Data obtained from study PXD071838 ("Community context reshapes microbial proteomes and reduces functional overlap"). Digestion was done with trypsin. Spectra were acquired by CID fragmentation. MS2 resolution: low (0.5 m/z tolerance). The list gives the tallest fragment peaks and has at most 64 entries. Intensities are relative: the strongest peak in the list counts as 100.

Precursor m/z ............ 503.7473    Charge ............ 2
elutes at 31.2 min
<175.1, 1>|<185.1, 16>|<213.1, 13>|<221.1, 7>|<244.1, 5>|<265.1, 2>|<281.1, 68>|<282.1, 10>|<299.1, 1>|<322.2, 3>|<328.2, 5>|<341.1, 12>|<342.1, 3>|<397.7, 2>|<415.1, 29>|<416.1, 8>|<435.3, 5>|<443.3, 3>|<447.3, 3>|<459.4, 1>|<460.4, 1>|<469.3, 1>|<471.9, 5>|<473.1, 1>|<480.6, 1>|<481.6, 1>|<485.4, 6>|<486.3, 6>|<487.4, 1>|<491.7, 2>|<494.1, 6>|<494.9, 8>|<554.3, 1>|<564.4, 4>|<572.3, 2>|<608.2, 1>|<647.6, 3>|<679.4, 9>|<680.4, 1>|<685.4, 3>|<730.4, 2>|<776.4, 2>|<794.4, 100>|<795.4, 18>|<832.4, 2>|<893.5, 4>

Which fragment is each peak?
[(794.4, "y6"), (795.4, "y6 iso1"), (185.1, "a2"), (213.1, "b2"), (679.4, "y5"), (494.9, "parent-H2O²⁺"), (435.3, "y3"), (328.2, "b3"), (893.5, "y7"), (564.4, "y4"), (322.2, "y2"), (447.3, "y7²⁺"), (443.3, "b4"), (685.4, "b6"), (572.3, "b5"), (832.4, "b7"), (680.4, "y5 iso1")]

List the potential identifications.
LVDDEIM[+15.9949]R, probability 0.99

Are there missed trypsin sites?
None were missed.

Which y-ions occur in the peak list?
y2, y3, y4, y5, y6 and y7.